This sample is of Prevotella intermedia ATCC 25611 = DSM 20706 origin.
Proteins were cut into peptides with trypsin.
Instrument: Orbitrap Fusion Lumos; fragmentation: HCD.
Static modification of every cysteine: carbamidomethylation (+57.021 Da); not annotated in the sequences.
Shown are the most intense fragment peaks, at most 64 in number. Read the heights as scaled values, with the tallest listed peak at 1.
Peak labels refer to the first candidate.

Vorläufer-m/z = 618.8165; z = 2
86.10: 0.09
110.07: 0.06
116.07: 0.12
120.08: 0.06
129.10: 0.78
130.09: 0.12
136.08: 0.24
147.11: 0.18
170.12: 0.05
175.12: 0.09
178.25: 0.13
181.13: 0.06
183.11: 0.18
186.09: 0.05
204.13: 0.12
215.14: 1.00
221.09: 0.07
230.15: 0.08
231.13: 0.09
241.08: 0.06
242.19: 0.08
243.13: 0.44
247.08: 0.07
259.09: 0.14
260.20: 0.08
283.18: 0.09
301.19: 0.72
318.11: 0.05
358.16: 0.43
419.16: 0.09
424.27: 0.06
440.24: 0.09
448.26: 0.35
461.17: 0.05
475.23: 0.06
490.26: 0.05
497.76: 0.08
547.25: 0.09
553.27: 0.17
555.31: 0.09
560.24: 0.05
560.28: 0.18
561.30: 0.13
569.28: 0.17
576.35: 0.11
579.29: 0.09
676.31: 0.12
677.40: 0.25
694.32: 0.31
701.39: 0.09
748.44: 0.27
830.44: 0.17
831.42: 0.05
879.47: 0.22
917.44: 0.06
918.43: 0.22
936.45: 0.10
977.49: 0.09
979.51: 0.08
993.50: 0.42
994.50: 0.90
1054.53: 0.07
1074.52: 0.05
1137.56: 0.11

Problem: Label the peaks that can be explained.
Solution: y1 (147.11), y2 (204.13), y3 (301.19), y4 (448.26), y5 (576.35), y6 (677.40), y7 (748.44), y8 (879.47), y8^2 (440.24), y9 (994.50), y9^2 (497.76), y10 (1137.56), y10^2 (569.28), b2 (243.13), b3 (358.16), b5 (560.24), b8 (936.45), y1-18 (129.10), y1-17 (130.09), y3-18 (283.18), y10-18^2 (560.28), b8-18 (918.43), a2 (215.14), int(TK) (230.15), int(E(me)D-18) (241.08), int(DM) (247.08), int(E(me)D) (259.09), int(DMA) (318.11), int(DMAT) (419.16), int(E(me)DMA) (461.17), imm. F (120.08)

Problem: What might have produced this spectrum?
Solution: VE(me)DMATKFPGK (good)

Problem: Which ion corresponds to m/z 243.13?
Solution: At m/z 243.13 the ion is b2, which denotes the first 2 residues (VE), charge 1+.